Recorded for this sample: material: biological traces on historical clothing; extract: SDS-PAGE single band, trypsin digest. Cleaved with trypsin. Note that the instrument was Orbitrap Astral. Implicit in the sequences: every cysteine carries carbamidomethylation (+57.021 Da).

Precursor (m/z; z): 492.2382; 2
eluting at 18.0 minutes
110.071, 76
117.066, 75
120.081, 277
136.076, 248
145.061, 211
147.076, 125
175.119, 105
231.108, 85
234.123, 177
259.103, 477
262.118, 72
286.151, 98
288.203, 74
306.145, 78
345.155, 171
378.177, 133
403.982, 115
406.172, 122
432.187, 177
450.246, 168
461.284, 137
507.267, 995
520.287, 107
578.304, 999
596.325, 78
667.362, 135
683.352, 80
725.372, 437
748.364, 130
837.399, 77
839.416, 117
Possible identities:
1. SGNFAGFRQ [99%]
Theoretical neutral mass: 982.4621 Da
Precursor error: -0.2 ppm
Cleavages seen: 6 of 8
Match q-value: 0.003
Observed mass: 982.462 Da
Peptide ends: one end was not made by the enzyme
Order taken from the database: S1-G2, F7-R8
Interpreted peaks: 117.07: a2; 120.08: imm. F; 145.06: b2; 147.08: y1; 231.11: a3; 234.12: NF-CO internal; 259.10: b3; 262.12: NF internal; 286.15: y2-NH3; 378.18: a4; 406.17: b4; 450.25: y3; 507.27: y4; 578.30: y5; 725.37: y6; 837.40: b8; 839.42: y7